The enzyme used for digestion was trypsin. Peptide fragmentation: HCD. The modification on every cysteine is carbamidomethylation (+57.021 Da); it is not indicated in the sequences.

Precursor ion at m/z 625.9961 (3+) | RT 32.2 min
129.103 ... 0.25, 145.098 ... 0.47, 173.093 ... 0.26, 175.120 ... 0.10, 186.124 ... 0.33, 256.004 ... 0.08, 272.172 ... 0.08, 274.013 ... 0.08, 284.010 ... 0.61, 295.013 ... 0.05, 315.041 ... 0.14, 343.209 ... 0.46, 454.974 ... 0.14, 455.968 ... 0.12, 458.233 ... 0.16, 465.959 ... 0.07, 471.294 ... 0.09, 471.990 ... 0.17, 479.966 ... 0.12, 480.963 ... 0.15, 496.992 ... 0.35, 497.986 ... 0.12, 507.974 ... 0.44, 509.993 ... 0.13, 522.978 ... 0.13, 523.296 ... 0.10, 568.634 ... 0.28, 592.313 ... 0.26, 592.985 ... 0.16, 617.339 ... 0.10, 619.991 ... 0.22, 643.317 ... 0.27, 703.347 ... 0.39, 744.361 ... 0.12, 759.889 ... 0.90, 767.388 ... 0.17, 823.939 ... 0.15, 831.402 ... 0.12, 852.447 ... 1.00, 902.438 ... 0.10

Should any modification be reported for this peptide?
No, none.

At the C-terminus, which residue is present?
Arginine [R].

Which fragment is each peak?
145.098  a2
173.093  b2
175.120  y1
186.124  int(GK)
272.172  y2
343.209  y3
458.233  y4
471.294  b5
523.296  b10++
568.634  y16+++
592.313  y17+++
617.339  b12++
619.991  parent-H2O+++
643.317  y6
703.347  y13++
744.361  y7
759.889  y14++
767.388  b15++
823.939  y15++
831.402  y8
852.447  y16++
902.438  y9

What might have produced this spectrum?
1) TAGKIFRAEASTGQDAPR, probability 99%